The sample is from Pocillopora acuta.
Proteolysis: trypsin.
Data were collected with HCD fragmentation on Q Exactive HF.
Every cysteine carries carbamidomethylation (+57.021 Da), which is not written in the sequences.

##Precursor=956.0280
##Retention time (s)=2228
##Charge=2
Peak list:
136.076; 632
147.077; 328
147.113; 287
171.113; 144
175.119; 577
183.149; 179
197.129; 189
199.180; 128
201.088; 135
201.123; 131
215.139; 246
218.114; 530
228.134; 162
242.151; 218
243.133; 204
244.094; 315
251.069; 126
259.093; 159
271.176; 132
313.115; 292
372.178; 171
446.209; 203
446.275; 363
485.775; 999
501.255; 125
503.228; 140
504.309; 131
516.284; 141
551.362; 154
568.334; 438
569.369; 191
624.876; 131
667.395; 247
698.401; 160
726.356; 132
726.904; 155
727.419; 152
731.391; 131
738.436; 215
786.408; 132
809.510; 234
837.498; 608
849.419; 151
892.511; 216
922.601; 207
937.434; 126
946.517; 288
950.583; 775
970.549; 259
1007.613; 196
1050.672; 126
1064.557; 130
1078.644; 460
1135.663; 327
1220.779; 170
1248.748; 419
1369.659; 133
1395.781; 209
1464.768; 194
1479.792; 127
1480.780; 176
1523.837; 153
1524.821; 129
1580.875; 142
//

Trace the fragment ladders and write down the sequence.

Converting the precursor at m/z 956.0280 (2+) to neutral mass gives 1910.041 Da.

y series, read from the C-terminus, starting from water plus a proton (19.018):
y1 147.077: +128.059 = Q
y2 218.114: +71.037 = A
y? 516.284: +298.170 = an unread stretch
Subtract the last y ion from the whole peptide (MH+): 1394.76 = an unread stretch

b series, N-terminal residue first, counted from a proton (1.007):
b? 667.395: +666.388 = an unread stretch
b? 738.436: +71.041 = A
b? 837.498: +99.062 = V
b? 950.583: +113.085 = L/I
b? 1007.613: +57.030 = G
b? 1078.644: +71.031 = A
b? 1135.663: +57.019 = G
b? 1248.748: +113.085 = L/I
b? 1395.781: +147.033 = M(+15.99)
b? 1523.837: +128.056 = tentatively Q, or A + G, order unknown
b? 1580.875: +57.038 = G
(MH+ - H2O) less the final b ion: 312.16 = an unread stretch

Joining the ladders at b 1580.875 and y 218.114: 113.07 = L/I

These steps get as far as (666.388 Da)AVLGAGLM[Oxidation](128.056 Da)GLAQ, leaving the gaps open. L is written for L/I.

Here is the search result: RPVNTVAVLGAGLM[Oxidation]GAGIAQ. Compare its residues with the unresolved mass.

666.388: RPVNTV, 666.381 by calculation
128.056: GA, 128.059 by calculation
The whole peptide comes to 1910.041 Da, against 1910.041 measured.

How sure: 99%
Peak labels: b9 = 950.583 | b8 = 837.498 | y2 = 218.114 | b11 = 1078.644 | b12^2 = 568.334 | b13 = 1248.748 | y1 = 147.077 | b12 = 1135.663 | b6 = 667.395 | int(LGA) = 242.151 | b7 = 738.436 | b14 = 1395.781 | b10 = 1007.613 | b14^2 = 698.401 | b15^2 = 726.904 | b16 = 1523.837 | b17 = 1580.875 | y6 = 516.284 | y2-17 = 201.088 | b13^2 = 624.876 | b10^2 = 504.309